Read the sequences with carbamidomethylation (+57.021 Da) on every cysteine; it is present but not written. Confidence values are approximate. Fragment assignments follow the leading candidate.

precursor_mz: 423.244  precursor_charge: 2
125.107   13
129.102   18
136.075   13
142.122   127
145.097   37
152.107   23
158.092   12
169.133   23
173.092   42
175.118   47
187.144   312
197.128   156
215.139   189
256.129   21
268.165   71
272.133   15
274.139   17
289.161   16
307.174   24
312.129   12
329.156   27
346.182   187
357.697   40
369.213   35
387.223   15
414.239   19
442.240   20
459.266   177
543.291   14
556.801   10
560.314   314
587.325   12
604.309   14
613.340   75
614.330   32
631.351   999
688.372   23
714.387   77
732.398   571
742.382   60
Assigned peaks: 175.12 y1 +R, 289.16 y2 +N, 346.18 y3 +G, 459.27 y4 +L, 560.31 y5 +T, 631.35 y6 +A, 732.40 y7 +T, 215.14 b2 +IT, 387.22 b4 +AT, 158.09 y1-17, 272.13 y2-17, 329.16 y3-17, 442.24 y4-17, 543.29 y5-17, 613.34 y6-18, 614.33 y6-17, 307.17 y6-18^2+, 714.39 y7-18, 357.70 y7-18^2+, 197.13 b2-18, 268.17 b3-18, 369.21 b4-18, 187.14 a2, 414.24 precursor-18^2+, 145.10 int(TA-28), 173.09 int(TA), 256.13 int(TAT-18), 274.14 int(TAT)
Candidates:
  ITATLGNR [99%]
Modifications: none; Elemental formula: C35H64N12O12; Theoretical neutral mass: 844.4767 Da; Backbone bonds with an ion: 7 of 7; Protein's organism: Homo sapiens; Observed mass: 844.473 Da

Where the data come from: Organism of origin: Homo sapiens. Dissociation method: HCD.